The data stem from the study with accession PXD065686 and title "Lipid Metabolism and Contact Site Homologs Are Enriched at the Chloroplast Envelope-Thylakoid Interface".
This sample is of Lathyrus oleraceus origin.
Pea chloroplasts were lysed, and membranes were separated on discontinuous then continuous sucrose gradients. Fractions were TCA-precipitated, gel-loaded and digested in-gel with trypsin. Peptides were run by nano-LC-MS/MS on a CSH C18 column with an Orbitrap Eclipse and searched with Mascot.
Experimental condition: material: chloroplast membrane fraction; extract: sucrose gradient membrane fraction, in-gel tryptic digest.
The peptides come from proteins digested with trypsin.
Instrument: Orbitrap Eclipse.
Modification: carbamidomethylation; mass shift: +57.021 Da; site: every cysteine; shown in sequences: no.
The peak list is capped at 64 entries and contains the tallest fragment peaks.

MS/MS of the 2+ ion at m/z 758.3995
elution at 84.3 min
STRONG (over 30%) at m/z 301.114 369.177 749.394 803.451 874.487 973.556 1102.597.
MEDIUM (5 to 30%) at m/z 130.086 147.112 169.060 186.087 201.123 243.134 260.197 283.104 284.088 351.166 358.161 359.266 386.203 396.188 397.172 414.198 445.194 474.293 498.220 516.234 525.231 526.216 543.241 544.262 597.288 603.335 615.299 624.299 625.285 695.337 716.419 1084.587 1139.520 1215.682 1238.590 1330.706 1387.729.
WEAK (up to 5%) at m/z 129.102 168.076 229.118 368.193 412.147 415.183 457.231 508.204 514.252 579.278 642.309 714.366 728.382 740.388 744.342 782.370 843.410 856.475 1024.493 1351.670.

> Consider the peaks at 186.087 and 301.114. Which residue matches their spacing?
A difference of 115.027 is observed; it matches aspartate (D), residue mass 115.027.

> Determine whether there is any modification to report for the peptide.
No, there is none to report.

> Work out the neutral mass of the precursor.
1514.784 Da, where the mass equals 2 times (m/z − 1.00728).

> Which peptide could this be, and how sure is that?
* QGDIEVASLEDVIK: secure

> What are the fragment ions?
y1-H2O: 129.102
y1-NH3: 130.086
y1: 147.112
b2-H2O: 168.076
b2-NH3: 169.060
b2: 186.087
internal SL: 201.123
internal DI: 229.118
internal IE: 243.134
y2: 260.197
b3-H2O: 283.104
b3-NH3: 284.088
b3: 301.114
internal DIE: 358.161
y3: 359.266
a4: 386.203
b4-H2O: 396.188
b4-NH3: 397.172
b4: 414.198
internal GDIE: 415.183
internal SLED: 445.194
internal DIEV: 457.231
y4: 474.293
b5-H2O: 525.231
b5-NH3: 526.216
b5: 543.241
y5: 603.335
b6-H2O: 624.299
b6-NH3: 625.285
b6: 642.309
b7-H2O: 695.337
y6: 716.419
precursor-H2O²⁺: 749.394
b8-H2O: 782.370
y7: 803.451
y8-H2O: 856.475
y8: 874.487
y9: 973.556
b10-H2O: 1024.493
y10-H2O: 1084.587
y10: 1102.597
b11-H2O: 1139.520
y11: 1215.682
b12-H2O: 1238.590
y12: 1330.706
b13-H2O: 1351.670
y13: 1387.729